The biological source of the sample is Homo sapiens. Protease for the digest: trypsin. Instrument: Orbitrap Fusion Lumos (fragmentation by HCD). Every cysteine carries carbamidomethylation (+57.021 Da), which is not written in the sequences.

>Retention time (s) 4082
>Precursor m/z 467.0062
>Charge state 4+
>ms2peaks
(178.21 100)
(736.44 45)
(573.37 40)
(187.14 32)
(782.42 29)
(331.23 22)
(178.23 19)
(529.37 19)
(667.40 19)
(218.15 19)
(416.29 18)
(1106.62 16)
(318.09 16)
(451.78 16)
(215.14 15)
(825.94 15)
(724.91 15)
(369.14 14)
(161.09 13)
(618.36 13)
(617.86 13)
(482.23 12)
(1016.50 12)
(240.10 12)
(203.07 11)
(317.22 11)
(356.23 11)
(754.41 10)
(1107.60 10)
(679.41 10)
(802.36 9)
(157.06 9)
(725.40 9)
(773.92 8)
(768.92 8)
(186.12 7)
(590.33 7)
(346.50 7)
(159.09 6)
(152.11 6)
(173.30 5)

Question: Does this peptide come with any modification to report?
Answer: Yes. To be listed: a diglycine remnant of ubiquitin on K12.

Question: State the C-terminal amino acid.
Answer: That is lysine (K).

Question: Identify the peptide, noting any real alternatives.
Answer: LTSDDVKEQIYK[+114.0429]LAK
Assignment confidence: 0.99

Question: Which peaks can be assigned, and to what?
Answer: 218.15 is y2, 331.23 is y3, 573.37 is y4, 736.44 is y5, 1106.62 is y8, 617.86 is y9(2+), 667.40 is y10(2+), 724.91 is y11(2+), 782.42 is y12(2+), 825.94 is y13(2+), 215.14 is b2, 1016.50 is b9, 187.14 is a2, 203.07 is int(SD), 318.09 is int(SDD), 356.23 is int(K[+114.0429]L), 590.33 is int(YK[+114.0429]LA), 618.36 is y9(2+) isotope

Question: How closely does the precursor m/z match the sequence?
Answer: Taking 467.0058 as the calculated m/z, the error equals +0.8 ppm.

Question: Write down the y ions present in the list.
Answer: y2, y3, y4, y5, y8, y9, y10, y11, y12 and y13.

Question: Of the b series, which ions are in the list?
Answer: b2 and b9.